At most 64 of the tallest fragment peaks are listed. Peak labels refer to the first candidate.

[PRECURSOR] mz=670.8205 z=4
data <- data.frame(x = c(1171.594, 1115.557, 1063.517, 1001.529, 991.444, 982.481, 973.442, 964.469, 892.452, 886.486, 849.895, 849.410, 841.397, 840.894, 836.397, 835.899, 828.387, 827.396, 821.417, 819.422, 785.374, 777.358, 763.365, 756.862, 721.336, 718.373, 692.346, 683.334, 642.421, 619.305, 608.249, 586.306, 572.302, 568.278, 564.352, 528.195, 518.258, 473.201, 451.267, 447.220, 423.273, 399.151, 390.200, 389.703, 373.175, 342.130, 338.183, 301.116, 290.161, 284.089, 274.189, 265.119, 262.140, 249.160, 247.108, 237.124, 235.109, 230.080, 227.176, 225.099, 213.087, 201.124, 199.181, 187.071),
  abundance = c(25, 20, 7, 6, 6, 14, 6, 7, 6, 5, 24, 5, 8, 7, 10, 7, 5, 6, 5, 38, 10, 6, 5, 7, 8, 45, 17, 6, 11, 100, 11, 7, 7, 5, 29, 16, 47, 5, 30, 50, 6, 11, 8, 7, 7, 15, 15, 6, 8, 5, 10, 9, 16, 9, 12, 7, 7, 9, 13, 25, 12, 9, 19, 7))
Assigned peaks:
m/z 262.140: y2+ +DK
m/z 390.200: y3+ +Q
m/z 447.220: y4+ +G
m/z 518.258: y5+ +A
m/z 619.305: y6+ +T
m/z 718.373: y7+ +V
m/z 819.422: y8+ +T
m/z 982.481: y9+ +Y
m/z 225.099: b2+ +HS
m/z 338.183: b3+ +L
m/z 451.267: b4+ +I
m/z 564.352: b5+ +I
m/z 1171.594: b10+
m/z 586.306: b10++
m/z 692.346: b12++ +PD
m/z 756.862: b13++ +E
m/z 785.374: b14++ +G
m/z 849.895: b15++ +E
m/z 373.175: y3-NH3+
m/z 964.469: y9-H2O+
m/z 683.334: b12-H2O++
m/z 840.894: b15-H2O++
m/z 973.442: b17-NH3++
m/z 423.273: a4+
m/z 187.071: int EG
m/z 199.181: int LI-CO
m/z 201.124: int SL
m/z 213.087: int PD
m/z 227.176: int LI
m/z 237.124: int YT-CO
m/z 247.108: int YT-H2O
m/z 265.119: int YT
m/z 301.116: int GQD
m/z 342.130: int PDE
m/z 399.151: int PDEG
m/z 528.195: int PDEGE
m/z 841.397: b15-H2O++ 13C
Match: HSLIIKDC(+57.02)GFPDEGEYTVTAGQDK (prob. 0.99)
Formula: C116H178N30O41S | Share of listed intensity explained: 77% | Cleavages seen: 16 of 23 | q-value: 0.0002

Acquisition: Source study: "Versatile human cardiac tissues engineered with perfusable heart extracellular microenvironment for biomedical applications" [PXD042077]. Species: Sus scrofa domesticus. Experimental condition: material: decellularized heart extracellular matrix hydrogel. Protein digestion was performed with trypsin. Spectra were recorded on Q Exactive HF using HCD fragmentation.